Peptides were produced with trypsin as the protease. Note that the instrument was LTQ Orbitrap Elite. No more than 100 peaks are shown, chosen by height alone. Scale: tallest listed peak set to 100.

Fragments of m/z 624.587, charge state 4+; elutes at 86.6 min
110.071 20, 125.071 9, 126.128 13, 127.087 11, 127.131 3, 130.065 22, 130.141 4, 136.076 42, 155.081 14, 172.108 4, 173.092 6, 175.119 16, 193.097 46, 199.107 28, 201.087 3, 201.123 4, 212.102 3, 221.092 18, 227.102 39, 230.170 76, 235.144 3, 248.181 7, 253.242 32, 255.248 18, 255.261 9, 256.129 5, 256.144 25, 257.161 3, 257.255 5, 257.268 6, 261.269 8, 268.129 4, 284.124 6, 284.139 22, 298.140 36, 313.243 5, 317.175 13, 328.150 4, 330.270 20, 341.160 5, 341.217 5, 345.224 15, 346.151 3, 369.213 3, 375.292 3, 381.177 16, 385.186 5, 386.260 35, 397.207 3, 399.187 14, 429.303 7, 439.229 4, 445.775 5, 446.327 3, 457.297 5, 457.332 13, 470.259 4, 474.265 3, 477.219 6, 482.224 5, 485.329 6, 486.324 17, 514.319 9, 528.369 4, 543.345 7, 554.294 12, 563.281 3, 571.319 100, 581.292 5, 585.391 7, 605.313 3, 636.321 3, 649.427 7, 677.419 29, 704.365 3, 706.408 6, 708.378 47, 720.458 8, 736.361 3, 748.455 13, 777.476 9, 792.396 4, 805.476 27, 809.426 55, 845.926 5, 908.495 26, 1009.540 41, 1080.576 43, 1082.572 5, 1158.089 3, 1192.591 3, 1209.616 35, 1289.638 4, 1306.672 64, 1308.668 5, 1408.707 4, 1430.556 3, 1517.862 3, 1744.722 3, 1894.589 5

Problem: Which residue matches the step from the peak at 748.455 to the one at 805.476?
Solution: Gap of 57.021 observed, consistent with residue mass 57.021 for glycine (G).

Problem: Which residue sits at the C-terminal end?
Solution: Arginine, i.e. R.

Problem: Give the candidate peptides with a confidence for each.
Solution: GYVK(tmt)AGPWTPEATVTHPEAVR
Match confidence: firm

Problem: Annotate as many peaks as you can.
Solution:
110.07  imm H
126.13  reporter ion
127.09  internal-GP-CO
127.13  reporter ion
130.14  reporter ion
136.08  imm Y
155.08  internal-GP
173.09  internal-AT
175.12  y1
193.10  a2
199.11  internal-TP
201.09  internal-EA
201.12  internal-TV
221.09  b2
227.10  internal-PE
230.17  intact tag
256.14  internal-PW-CO
257.16  y2-NH3
284.14  internal-PW
298.14  internal-PEA
328.15  internal-TPE
341.16  internal-GPW
345.22  y3
385.19  internal-PWT
397.21  internal-PEAV
399.19  internal-TPEA
429.30  internal-K(tmt)A
439.23  internal-TVTH
457.33  internal-VK(tmt)
474.27  y4
486.32  internal-K(tmt)AG
528.37  internal-VK(tmt)A
554.29  y5-NH3
571.32  y5
585.39  internal-VK(tmt)AG
605.31  y11 2+
649.43  a4
677.42  b4
704.37  y13 2+
708.38  y6
720.46  a5
748.46  b5
777.48  a6
792.40  y7-NH3
805.48  b6
809.43  y7
845.93  y15 2+
908.50  y8
1009.54  y9
1080.58  y10
1192.59  y11-NH3
1209.62  y11
1289.64  y12-NH3
1306.67  y12

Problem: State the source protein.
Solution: Betaine--homocysteine S-methyltransferase 1-like (A0A3Q2CUE2), residues 37 to 57; it is shared, with other genes numbering 2.

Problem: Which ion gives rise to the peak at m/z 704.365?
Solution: The peak at m/z 704.365 is y13 2+: the last 13 residues (TPEATVTHPEAVR), charge 2+.